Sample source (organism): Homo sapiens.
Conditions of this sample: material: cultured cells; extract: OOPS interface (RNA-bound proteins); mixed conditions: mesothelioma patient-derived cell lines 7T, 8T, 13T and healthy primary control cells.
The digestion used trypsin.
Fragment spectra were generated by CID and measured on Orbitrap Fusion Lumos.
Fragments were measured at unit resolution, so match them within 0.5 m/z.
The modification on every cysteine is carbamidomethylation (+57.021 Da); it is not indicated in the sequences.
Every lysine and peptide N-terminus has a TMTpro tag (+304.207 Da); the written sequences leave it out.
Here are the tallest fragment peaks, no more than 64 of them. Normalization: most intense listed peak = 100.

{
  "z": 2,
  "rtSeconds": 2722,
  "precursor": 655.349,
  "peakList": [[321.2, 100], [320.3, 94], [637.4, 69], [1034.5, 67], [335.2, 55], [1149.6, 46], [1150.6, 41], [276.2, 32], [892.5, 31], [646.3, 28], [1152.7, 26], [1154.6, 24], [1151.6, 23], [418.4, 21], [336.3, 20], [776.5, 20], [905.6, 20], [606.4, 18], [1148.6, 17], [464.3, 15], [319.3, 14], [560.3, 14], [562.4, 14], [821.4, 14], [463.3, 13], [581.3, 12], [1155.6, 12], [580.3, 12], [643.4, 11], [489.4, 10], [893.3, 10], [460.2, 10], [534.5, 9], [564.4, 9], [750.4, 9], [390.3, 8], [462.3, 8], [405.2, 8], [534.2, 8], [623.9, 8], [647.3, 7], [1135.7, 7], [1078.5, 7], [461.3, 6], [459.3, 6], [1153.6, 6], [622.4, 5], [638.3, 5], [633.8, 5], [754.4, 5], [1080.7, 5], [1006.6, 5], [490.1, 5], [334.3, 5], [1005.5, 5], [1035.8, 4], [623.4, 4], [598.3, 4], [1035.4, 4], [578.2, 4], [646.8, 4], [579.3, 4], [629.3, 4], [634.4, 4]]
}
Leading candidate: LAASEEETR, secure
PTMs: only the fixed ones
Calculated mass: 1308.6846 Da
Bonds covered: 7 of 8
Residues whose order the peaks leave open: S4-E5
Fragment matches:
276.2: y2
405.2: y3
534.2: y4
750.4: y6
821.4: y7
892.5: y8
418.4: b1
489.4: b2
560.3: b3
776.5: b5
905.6: b6
1034.5: b7
1135.7: b8
390.3: a1
1006.6: a7
893.3: y8 M+1
1035.4: b7 M+1